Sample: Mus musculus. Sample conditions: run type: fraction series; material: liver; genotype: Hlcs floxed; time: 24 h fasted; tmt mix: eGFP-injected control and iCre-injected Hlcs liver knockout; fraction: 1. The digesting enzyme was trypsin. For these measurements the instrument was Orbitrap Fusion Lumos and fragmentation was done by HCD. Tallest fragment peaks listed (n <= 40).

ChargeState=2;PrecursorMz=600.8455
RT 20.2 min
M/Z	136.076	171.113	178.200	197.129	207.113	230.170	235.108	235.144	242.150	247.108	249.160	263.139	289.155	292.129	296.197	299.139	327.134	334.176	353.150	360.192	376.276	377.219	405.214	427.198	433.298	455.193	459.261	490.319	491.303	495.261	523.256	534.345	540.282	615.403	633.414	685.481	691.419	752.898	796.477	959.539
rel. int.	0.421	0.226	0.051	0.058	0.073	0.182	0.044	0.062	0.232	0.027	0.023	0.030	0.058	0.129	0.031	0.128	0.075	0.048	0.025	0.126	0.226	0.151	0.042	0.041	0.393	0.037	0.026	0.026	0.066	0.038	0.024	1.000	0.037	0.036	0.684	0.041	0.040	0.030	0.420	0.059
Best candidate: LGAYYVTGK(tmt) (99%)
Formula: C54[13C]4H90N11[15N]O15 | Explained intensity: 85% | Backbone bonds with an ion: 7 of 8 | Source protein: Cytochrome c oxidase assembly factor 7 (Coa7, Q921H9) | Species: Mus musculus | Neutral mass: 1199.676 Da | Order not fixed by the main ion series: L1-G2
Peak assignments: immonium Y at 136.076, b2 at 171.113, AY-28 internal at 207.113, whole tag at 230.170, AY internal at 235.108, YV-28 internal at 235.144, b3 at 242.150, YV internal at 263.139, GAY internal at 292.129, YY-28 internal at 299.139, YY internal at 327.134, y1 at 376.276, a4 at 377.219, b4 at 405.214, y2 at 433.298, GAYY internal at 455.193, y3 at 534.345, y4-18 at 615.403, y4 at 633.414, y5 at 796.477, y6 at 959.539